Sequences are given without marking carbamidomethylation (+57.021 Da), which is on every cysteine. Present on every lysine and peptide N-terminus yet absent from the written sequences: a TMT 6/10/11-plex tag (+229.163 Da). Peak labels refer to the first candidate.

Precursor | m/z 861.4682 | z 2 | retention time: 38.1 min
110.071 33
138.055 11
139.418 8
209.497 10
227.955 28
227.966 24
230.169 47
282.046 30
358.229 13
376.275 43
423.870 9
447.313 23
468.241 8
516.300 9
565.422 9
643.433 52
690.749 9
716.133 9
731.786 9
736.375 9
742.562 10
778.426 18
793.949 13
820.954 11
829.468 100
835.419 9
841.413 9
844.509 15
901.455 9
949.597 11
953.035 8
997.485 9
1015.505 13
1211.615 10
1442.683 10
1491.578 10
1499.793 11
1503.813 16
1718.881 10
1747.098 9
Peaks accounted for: 230.169 -> whole tag | 358.229 -> b1 | 376.275 -> y1 | 447.313 -> y2 | 516.300 -> b3 | 643.433 -> y4 | 829.468 -> precursor-CH4SO^2+ | 844.509 -> y6 | 901.455 -> b7-CH4SO | 1015.505 -> b8-CH4SO | 1211.615 -> b10-CH4SO
Possible identities:
1) QASM(+15.99)NTSNPVAK	99%
Modifications: oxidation on M4 | Precursor error: +2.0 ppm | Explained intensity: 47% | Bonds covered: 6 of 11 | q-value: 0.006 | Neutral mass: 1720.922 Da | Residues the ladder does not order: A2-S3, M4-T6, S7-N8, P9-V10

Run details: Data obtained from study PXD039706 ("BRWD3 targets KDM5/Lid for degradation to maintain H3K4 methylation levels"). The specimen is from Drosophila melanogaster. Recorded for this sample: material: embryos; time: 18-24 h after egg laying; extract: anti-HA immunoprecipitation; mixed conditions: BRWD3-HA IP and Oregon-R control IP, 3 replicates each. Proteins were cut into peptides with trypsin. Recorded with HCD fragmentation (instrument: Orbitrap Fusion).